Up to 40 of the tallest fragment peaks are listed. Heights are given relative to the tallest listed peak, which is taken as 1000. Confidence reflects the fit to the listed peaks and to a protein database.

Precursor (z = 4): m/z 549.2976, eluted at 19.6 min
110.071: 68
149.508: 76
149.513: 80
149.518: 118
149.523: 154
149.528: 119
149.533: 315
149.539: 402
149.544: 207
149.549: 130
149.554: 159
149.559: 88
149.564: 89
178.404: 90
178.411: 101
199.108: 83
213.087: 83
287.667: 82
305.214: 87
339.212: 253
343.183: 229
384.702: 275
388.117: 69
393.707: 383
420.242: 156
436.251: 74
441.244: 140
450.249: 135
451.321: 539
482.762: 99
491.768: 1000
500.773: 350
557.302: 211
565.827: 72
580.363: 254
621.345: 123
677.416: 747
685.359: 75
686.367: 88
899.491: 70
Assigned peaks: 451.321 -> y1 +K(tmtpro); 580.363 -> y2 +E; 677.416 -> y3 +P; 339.212 -> y3++; 420.242 -> b1 +(tmtpro)-D; 557.302 -> b2 +H; 685.359 -> b3 +Q; 343.183 -> b3++; 393.707 -> b4++ +T; 899.491 -> b5 +I; 450.249 -> b5++; 500.773 -> b6++ +T; 621.345 -> b8++ +IQ; 384.702 -> b4-H2O++; 441.244 -> b5-H2O++; 491.768 -> b6-H2O++; 110.071 -> immonium H; 305.214 -> cleaved tag
Putative IDs:
#1 (tmtpro)-DHQTITIQEM(ox)PEK(tmtpro) - 99%
Modified residues: a TMTpro tag on the N-terminus, oxidation on M10 and a TMTpro tag on K13
Theoretical neutral mass: 2193.1597 Da
Intensity explained: 65%
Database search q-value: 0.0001
From protein: DNA replication licensing factor MCM3 (MCM3, P25205)
Position in protein: 195-207
Organism: Homo sapiens
Precursor neutral mass: 2193.161 Da

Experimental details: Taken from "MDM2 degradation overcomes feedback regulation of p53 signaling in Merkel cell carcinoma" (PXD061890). The sample is from Homo sapiens. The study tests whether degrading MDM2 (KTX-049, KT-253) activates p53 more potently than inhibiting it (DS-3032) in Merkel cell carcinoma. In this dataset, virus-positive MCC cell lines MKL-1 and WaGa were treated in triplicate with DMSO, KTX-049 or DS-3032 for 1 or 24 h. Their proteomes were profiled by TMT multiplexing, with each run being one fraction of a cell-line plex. Protein cleavage by trypsin. Fragmentation by HCD; spectra measured on Orbitrap Fusion Lumos.